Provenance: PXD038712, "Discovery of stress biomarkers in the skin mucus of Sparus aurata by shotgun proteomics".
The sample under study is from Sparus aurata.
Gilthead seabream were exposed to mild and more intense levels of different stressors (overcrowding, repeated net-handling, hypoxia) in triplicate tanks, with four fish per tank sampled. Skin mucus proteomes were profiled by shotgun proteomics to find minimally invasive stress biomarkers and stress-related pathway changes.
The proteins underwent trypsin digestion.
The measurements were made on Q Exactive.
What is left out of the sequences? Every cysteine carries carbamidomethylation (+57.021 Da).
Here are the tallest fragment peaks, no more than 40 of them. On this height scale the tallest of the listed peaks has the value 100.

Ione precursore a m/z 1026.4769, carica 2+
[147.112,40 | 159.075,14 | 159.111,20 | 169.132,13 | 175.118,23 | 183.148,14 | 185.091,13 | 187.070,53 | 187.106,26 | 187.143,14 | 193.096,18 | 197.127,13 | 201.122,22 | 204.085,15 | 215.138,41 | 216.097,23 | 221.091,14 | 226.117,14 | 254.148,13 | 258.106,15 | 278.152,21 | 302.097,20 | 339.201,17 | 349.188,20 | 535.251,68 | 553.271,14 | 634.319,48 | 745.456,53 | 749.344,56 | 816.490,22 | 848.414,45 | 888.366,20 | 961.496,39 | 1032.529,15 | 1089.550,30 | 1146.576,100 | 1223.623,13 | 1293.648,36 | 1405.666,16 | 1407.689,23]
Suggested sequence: ELGEDTNFGGALVDVGEAMK - probable, 90%
Calculated monoisotopic mass: 2050.9517 Da; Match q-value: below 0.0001; Protein: Endophilin-A2 (SH3GL1, A0A671USM1); Location: 100-119; Precursor neutral mass: 2050.939 Da; Residues the ladder does not order: E1-T6, G16-E17
Peak identities:
* 147.112 = y1
* 278.152 = y2
* 349.188 = y3
* 535.251 = y5
* 634.319 = y6
* 749.344 = y7
* 848.414 = y8
* 961.496 = y9
* 1032.529 = y10
* 1089.550 = y11
* 1146.576 = y12
* 1293.648 = y13
* 1407.689 = y14
* 888.366 = b8-H2O
* 215.138 = a2
* 159.075 = internal-GE-CO
* 187.070 = internal-GE
* 216.097 = internal-TN
* 258.106 = internal-GEA
* 302.097 = internal-GED